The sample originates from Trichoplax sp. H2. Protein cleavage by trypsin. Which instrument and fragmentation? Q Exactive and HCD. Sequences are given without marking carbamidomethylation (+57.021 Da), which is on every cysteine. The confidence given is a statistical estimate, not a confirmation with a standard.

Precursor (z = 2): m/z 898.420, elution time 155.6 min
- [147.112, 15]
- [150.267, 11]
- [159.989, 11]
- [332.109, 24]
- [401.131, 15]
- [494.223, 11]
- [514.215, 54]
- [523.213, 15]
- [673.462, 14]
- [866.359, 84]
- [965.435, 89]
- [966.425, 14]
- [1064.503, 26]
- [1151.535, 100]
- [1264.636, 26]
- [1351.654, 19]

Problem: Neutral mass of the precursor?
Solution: 1794.825 Da; that is (m/z − 1.00728) times 2.

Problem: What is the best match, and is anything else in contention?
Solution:
1) ISDESISVVSNAACSEK, 0.99

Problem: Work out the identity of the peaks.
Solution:
147.112	y(1)
332.109	SDE internal
514.215	b(5)-H2O
523.213	y(4)
866.359	y(8)
965.435	y(9)
1064.503	y(10)
1151.535	y(11)
1264.636	y(12)
1351.654	y(13)